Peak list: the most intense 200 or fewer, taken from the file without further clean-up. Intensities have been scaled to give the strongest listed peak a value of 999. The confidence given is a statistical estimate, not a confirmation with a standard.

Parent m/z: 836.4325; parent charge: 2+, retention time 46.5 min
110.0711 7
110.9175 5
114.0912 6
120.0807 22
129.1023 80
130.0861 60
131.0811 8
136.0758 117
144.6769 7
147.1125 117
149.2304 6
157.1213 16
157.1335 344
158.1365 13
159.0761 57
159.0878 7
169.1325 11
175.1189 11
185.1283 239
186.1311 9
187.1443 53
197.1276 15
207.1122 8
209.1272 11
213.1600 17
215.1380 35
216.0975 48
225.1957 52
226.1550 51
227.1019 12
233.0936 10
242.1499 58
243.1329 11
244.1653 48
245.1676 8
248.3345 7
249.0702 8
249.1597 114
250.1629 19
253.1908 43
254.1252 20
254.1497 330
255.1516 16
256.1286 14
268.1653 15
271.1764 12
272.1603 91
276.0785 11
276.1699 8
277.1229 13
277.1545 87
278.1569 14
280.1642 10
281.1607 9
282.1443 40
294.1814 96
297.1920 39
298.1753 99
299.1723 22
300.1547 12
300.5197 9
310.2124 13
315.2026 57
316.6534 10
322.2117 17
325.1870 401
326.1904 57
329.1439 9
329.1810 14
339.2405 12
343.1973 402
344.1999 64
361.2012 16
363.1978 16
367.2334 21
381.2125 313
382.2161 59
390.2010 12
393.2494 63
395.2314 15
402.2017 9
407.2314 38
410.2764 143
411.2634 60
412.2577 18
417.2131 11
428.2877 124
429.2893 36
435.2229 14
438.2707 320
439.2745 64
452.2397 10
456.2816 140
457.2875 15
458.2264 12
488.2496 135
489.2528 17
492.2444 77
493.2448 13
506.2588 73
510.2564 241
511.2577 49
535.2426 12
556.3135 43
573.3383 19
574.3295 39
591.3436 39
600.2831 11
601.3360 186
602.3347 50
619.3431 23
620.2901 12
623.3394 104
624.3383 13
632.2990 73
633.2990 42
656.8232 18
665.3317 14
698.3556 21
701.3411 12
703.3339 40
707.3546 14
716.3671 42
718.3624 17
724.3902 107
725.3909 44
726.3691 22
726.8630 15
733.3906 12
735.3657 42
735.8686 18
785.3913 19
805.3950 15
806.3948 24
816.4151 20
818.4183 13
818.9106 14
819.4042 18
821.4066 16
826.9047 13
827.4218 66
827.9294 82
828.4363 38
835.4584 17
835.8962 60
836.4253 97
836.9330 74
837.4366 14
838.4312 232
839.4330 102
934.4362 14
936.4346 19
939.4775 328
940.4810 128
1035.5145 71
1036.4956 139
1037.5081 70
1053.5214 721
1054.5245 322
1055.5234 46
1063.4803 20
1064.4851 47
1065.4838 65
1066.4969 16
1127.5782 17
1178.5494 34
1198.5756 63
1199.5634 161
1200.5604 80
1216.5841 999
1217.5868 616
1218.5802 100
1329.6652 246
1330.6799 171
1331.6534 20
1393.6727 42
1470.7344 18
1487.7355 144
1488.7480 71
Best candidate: AIGTLYNTNTLESFK, probability 99%
Modified residues: none; Theoretical neutral mass: 1670.8516 Da; Error: -0.7 ppm; Bonds covered: 13 of 14; From protein: Ubiquitin-like modifier-activating enzyme ATG7 (ATG7, O95352); Residues: 83-97; Organism: Homo sapiens; Residues the ladder does not order: A1-I2
Explained peaks:
- y10+, 1216.5841
- y9+, 1053.5214
- y10+ 13C, 1217.5868
- b4+, 343.1973
- b4-H2O+, 325.1870
- a2+, 157.1335
- int(IGT-H2O), 254.1497
- y8+, 939.4775
- y9+ 13C, 1054.5245
- b5-H2O+, 438.2707
- y3+, 381.2125
- y11+, 1329.6652
- y4+, 510.2564
- b2+, 185.1283
- y7+, 838.4312
- b6-H2O+, 601.3360
- y11+ 13C, 1330.6799
- y10-NH3+, 1199.5634
- y13+, 1487.7355
- b5+, 456.2816
- y9-NH3+, 1036.4956
- y8+ 13C, 940.4810
- a5+, 428.2877
- y1+, 147.1125
- imm. Y, 136.0758
- y6+, 724.3902
- y5+, 623.3394
- y7+ 13C, 839.4330
- y10+ 13C2, 1218.5802
- y2+, 294.1814
- int(IGT), 272.1603
- y2-NH3+, 277.1545
- p-H2O++ 13C, 827.9294
- y1-H2O+, 129.1023
- y10-NH3+ 13C, 1200.5604
- y4-H2O+, 492.2444
- y13+ 13C, 1488.7480
- y9-H2O+, 1035.5145
- y9-NH3+ 13C, 1037.5081
- p-H2O++, 827.4218
- b4+ 13C, 344.1999
- b5-H2O+ 13C, 439.2745
- y10-H2O+, 1198.5756
- y1-NH3+, 130.0861
- y3+ 13C, 382.2161
- b3+, 242.1499
- b4-H2O+ 13C, 326.1904
- a4+, 315.2026
- int(GT), 159.0761
- int(TL-CO), 187.1443
- b6-H2O+ 13C, 602.3347
- y4+ 13C, 511.2577
- int(NT), 216.0975
- y9+ 13C2, 1055.5234
- y6+ 13C, 725.3909
- b7-NH3+, 716.3671
- y13-H2O++, 735.3657
- p-H2O++ 13C2, 828.4363
- a5+ 13C, 429.2893
- int(TL), 215.1380
- b6+, 619.3431
- imm. F, 120.0807
- y13-H2O++ 13C, 735.8686
- y11-NH3++, 656.8232
- y7-NH3+, 821.4066
- int(IGT-H2O) 13C, 255.1516
- int(TL-H2O), 197.1276
- b5+ 13C, 457.2875
- y2-NH3+ 13C, 278.1569
- int(GTLY), 435.2229
- y11++, 665.3317
- int(NTL), 329.1810
- y6-NH3+, 707.3546
- y5+ 13C, 624.3383
- a2+ 13C, 158.1365
- y4-H2O+ 13C, 493.2448
- b7+, 733.3906
- int(NTLE), 458.2264
- y10-NH3++, 600.2831
- int(LE), 243.1329
- b2+ 13C, 186.1311
- int(GT-CO), 131.0811
- y2-H2O+, 276.1699

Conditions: The sample derives from Homo sapiens. Fragmentation was carried out by HCD.